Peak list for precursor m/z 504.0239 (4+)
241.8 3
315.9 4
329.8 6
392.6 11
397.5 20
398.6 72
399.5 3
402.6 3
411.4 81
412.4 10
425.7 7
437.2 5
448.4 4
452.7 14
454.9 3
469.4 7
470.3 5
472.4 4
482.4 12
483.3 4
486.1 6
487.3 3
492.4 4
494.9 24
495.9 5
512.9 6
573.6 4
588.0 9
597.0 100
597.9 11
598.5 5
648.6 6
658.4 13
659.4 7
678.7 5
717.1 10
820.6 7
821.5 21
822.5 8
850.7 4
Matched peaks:
- 241.8: y4++
- 329.8: b6++
- 398.6: y12+++
- 411.4: b7++
- 452.7: y13+++
- 469.4: y9++
- 482.4: y4+
- 483.3: y4+ isotope
- 512.9: y10++
- 588.0: y12-H2O++
- 597.0: y12++
- 658.4: b6+
- 659.4: b6+ isotope
- 678.7: y13++
- 717.1: b14++
- 821.5: b7+
- 822.5: b7+ isotope
- 850.7: y8+
Top candidate: PIRPGHYPASSPTAVHAVR (90%)
Molecular formula: C90H141N29O24 | Theoretical neutral mass: 2012.0704 Da | Cleavages seen: 7 of 18 | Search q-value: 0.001 | Neutral mass: 2012.066 Da | Order not shown by the fragments: P1-H6, P8-A9, P12-A14, H16-R19

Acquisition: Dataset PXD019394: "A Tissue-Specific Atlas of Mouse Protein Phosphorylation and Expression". The material is from Mus musculus. Experimental condition: run type: fraction series; material: brain; extract: whole proteome, in-gel tryptic digest; fraction: 4. The protein sample was treated with trypsin for digestion. Instrument used: LTQ Orbitrap. Fragmentation used: CID. The fragment scans are low resolution (about ±0.5 m/z).